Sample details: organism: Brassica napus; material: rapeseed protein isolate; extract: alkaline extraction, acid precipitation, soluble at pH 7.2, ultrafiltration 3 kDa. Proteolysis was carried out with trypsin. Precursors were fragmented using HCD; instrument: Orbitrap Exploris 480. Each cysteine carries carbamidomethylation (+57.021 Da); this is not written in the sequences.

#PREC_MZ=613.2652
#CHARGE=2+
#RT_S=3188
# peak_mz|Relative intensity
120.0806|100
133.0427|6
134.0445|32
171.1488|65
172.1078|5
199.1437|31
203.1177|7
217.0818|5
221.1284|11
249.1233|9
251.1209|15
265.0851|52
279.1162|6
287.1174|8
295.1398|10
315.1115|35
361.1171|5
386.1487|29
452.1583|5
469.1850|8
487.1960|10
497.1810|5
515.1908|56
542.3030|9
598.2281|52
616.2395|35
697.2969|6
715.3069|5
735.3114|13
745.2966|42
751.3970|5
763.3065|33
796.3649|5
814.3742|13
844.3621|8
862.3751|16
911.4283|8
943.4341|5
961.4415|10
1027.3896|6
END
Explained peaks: 134.0445 -> y1, 265.0851 -> y2, 1027.3896 -> y9, 199.1437 -> b2, 814.3742 -> b8, 961.4415 -> b9, 796.3649 -> b8-18, 943.4341 -> b9-18, 171.1488 -> a2, 221.1284 -> int(TF-28), 249.1233 -> int(TF), 251.1209 -> int(FM-28), 279.1162 -> int(FM), 315.1115 -> int(PGC), 361.1171 -> int(CAE), 386.1487 -> int(PGCA), 515.1908 -> int(PGCAE), 616.2395 -> int(PGCAET), 120.0806 -> immonium F, 133.0427 -> immonium C(cam)
Match: VVPGCAETFMD - moderate, 80%
Neutral mass: 1224.516 Da